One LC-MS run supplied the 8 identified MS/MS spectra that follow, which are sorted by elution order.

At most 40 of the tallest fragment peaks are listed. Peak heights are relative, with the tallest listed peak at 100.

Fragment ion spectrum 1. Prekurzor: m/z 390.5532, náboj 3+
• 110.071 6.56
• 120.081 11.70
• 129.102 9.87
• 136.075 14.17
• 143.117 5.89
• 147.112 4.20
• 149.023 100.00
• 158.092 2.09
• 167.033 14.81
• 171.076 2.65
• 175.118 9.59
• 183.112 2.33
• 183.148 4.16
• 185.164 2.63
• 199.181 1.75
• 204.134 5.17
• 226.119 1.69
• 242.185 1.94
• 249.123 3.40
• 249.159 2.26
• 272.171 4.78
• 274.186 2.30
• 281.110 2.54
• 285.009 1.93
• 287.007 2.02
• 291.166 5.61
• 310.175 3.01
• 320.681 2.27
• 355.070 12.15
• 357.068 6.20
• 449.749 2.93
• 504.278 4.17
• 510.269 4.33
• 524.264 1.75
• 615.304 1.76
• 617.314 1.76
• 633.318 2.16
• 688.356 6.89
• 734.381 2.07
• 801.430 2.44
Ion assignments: y1 +R 175.118, y2 +P 272.171, y5 +GC[Carbamidomethyl]K 617.314, y6 +A 688.356, y7 +L 801.430, b9²⁺ 449.749, y1-NH3 158.092, b2-H2O 183.112
Peptide candidates:
1. VTAPLAGC[Carbamidomethyl]KPR (confidence 0.90)

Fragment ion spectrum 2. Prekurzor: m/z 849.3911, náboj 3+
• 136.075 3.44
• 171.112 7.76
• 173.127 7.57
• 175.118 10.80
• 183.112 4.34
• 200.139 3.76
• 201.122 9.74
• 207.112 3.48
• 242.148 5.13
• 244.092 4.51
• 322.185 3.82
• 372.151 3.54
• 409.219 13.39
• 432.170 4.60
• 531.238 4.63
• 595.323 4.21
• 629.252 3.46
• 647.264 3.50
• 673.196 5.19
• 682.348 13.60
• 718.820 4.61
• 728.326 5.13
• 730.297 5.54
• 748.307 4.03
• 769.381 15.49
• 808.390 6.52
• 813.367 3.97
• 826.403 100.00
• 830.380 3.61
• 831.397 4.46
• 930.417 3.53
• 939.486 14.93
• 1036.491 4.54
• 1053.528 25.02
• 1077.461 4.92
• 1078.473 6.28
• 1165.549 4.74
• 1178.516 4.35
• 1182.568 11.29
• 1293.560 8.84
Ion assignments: y1 +R 175.118, y2 +F 322.185, y3 +S 409.219, y5 +SV 595.323, y6 +S 682.348, y7 +S 769.381, y8 +G 826.403, y9 +I 939.486, y10 +N 1053.528, y11 +E 1182.568, b2 +VT 201.122, b5 +SDQ 531.238, y8-H2O 808.390, y11-NH3 1165.549, b2-H2O 183.112, b10-H2O 930.417, a2 173.127, internal-IG 171.112, internal-DQ 244.092, internal-NQE 372.151, internal-TSDQ 432.170
Peptide candidates:
1. VTSDQGSATTSSNQENIGSSSVSFR (confidence 0.99)

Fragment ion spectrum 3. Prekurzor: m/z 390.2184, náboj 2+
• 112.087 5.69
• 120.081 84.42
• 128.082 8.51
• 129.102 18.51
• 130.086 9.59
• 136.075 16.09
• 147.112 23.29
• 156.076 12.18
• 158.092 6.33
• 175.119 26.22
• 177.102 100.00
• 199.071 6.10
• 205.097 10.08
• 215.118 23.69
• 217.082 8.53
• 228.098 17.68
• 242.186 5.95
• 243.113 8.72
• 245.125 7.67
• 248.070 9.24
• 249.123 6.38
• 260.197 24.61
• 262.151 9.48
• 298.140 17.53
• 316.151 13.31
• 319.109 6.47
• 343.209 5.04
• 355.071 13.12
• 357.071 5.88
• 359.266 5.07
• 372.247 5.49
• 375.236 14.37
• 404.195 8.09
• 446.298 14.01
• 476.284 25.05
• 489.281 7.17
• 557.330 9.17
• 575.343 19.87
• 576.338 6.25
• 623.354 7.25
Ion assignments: y1 +K 147.112, y2 +L 260.197, y3 +V 359.266, y4 +S 446.298, y5 +E 575.343, b2 +GF 205.097, y1-H2O 129.102, y1-NH3 130.086, y2-H2O 242.186, y5-H2O 557.330, a2 177.102, internal-ES-H2O 199.071, internal-ES 217.082, internal-ESV-H2O 298.140, internal-ESV 316.151, F immonium 120.081
Peptide candidates:
1. GFESVLK (confidence 0.98)

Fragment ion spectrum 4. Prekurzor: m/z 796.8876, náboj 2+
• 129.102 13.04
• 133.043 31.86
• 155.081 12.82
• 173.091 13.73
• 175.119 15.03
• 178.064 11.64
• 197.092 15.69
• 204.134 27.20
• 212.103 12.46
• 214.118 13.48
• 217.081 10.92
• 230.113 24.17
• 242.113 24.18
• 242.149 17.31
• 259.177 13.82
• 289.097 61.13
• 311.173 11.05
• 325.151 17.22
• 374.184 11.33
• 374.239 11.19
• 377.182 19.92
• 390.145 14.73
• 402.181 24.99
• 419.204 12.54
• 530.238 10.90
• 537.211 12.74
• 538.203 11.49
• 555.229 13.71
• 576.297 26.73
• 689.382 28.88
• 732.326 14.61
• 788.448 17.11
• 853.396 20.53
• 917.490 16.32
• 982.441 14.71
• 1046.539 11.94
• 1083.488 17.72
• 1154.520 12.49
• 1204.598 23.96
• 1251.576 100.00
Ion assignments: y2 +GK 204.134, y4 +AV 374.239, y6 +SD 576.297, y7 +I 689.382, y8 +V 788.448, y9 +E 917.490, y10 +E 1046.539, y12 +GT 1204.598, b2 +AT 173.091, y1-H2O 129.102, b2-H2O 155.081, b3-H2O 242.113
Peptide candidates:
1. ATSEGTEEVISDAVGK (confidence 0.99)

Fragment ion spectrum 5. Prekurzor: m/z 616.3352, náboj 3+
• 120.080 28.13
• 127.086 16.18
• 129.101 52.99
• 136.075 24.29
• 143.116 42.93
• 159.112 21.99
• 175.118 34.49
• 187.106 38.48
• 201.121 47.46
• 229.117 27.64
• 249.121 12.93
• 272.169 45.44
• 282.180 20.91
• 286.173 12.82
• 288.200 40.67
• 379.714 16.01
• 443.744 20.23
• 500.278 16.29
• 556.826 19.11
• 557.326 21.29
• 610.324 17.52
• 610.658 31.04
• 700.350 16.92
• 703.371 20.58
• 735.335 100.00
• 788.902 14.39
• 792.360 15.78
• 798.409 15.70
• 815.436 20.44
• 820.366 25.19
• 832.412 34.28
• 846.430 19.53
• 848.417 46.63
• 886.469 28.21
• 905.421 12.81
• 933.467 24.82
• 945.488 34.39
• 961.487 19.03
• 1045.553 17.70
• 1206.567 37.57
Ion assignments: y1 +R 175.118, y2 +P 272.169, y7²⁺ 379.714, y8 +G 815.436, y9 +A 886.469, y9²⁺ 443.744, y10²⁺ +L 500.278, y11²⁺ +I 556.826, b7 735.335, b8 +I 848.417, y8-NH3 798.409, p-H2O³⁺ 610.324, p-NH3³⁺ 610.658, internal-DI-CO 201.121, internal-DI 229.117, F immonium 120.080, y11²⁺ iso1 557.326
Peptide candidates:
1. RFSSAADILAGTSAARPR (confidence 0.90)

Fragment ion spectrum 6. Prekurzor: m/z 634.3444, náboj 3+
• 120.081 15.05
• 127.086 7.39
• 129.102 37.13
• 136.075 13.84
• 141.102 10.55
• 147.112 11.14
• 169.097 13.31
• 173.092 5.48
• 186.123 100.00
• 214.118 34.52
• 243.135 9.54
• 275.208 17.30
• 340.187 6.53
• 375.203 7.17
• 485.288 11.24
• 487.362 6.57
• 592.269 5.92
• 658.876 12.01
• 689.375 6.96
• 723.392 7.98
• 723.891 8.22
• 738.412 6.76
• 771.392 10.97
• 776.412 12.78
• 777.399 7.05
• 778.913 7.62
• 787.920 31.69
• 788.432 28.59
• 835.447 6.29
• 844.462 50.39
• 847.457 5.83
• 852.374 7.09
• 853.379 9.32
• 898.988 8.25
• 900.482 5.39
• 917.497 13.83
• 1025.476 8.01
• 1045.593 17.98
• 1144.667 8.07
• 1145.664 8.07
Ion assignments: y1 +K 147.112, y2 +K 275.208, y4 +LV 487.362, y8 917.497, y9 +K 1045.593, y10 +V 1144.667, y12²⁺ +TA 658.876, y13²⁺ +E 723.392, y14²⁺ +E 787.920, y15²⁺ +I 844.462, b2 +NV 214.118, y1-H2O 129.102, y14-H2O²⁺ 778.913, a2 186.123, internal-TA 173.092, internal-IE 243.135, y13²⁺ iso1 723.891, y10 iso1 1145.664
Peptide candidates:
1. NVIEETAVKEGEDLVKK (confidence 0.99)

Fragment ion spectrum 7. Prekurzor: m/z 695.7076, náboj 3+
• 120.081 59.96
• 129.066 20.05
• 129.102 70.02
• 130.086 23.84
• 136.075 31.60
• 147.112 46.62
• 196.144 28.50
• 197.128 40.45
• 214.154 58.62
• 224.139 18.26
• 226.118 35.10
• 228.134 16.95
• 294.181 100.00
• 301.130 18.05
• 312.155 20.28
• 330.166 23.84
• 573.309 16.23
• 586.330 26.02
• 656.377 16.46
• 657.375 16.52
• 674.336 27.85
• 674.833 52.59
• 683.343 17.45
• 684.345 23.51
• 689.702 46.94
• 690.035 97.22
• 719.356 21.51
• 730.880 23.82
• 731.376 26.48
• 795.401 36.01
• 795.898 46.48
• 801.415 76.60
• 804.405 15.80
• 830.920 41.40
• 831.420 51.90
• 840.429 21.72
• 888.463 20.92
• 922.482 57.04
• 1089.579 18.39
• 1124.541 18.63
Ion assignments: y1 +K 147.112, y2 +F 294.181, y8 922.482, y12²⁺ 674.833, y14²⁺ +PR 801.415, b12²⁺ 683.343, b14²⁺ +LE 804.405, y1-H2O 129.102, y1-NH3 130.086, b2-H2O 224.139, b10-H2O²⁺ 573.309, b12-H2O²⁺ 674.336, b13-H2O²⁺ 730.880, b13-NH3²⁺ 731.376, b14-H2O²⁺ 795.401, b14-NH3²⁺ 795.898, b15-H2O²⁺ 830.920, b15-NH3²⁺ 831.420, a2 214.154, p-H2O³⁺ 689.702, p-NH3³⁺ 690.035, internal-PV 197.128, internal-IN 228.134, internal-PVD 312.155, F immonium 120.081
Peptide candidates:
1. QINKPRPVDDSDLEAIFK (confidence 0.90)

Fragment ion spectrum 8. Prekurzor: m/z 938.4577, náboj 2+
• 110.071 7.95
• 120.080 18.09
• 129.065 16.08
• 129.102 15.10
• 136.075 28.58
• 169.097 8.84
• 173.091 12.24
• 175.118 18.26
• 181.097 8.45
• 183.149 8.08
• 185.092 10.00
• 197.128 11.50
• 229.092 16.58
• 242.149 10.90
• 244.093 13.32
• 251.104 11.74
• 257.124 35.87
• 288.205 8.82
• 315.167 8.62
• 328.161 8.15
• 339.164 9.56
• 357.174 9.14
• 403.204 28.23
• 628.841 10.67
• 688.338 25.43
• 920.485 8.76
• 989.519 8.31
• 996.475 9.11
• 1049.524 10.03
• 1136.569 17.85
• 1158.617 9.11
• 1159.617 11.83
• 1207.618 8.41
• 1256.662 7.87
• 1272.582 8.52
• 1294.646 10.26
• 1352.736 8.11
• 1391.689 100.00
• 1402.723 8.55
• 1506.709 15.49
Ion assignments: y1 +R 175.118, y3 +NN 403.204, y6 +GLD 688.338, y9 +TFL 1049.524, y10 +S 1136.569, y11 +A 1207.618, y12 +S 1294.646, y13 +P 1391.689, y14 +D 1506.709, b2 +GA 129.065, b3 +Q 257.124, internal-PS 185.092, internal-NN 229.092, internal-QL 242.149, internal-QLD 357.174, F immonium 120.080
Peptide candidates:
1. GAQLDPSASTFLGLDNNR (confidence 0.90)

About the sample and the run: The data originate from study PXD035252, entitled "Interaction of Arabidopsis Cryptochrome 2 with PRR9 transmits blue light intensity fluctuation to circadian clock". Derived from Arabidopsis thaliana. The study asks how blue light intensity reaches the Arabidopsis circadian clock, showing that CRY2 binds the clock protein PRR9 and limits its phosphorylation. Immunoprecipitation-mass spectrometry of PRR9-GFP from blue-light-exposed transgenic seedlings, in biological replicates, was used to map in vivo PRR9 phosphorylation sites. Sample details: genotype: PRR9:PRR9-GFP transgenic; material: seedlings; treatment: blue light 40 µmol m-2 s-1; time: 5 h blue light from ZT0 (ZT5); medium: MS medium with 3% sucrose; extract: GFP-Trap immunoprecipitation of PRR9-GFP, on-bead trypsin digest. Digest: trypsin. Data were collected with HCD fragmentation on Orbitrap Fusion Lumos.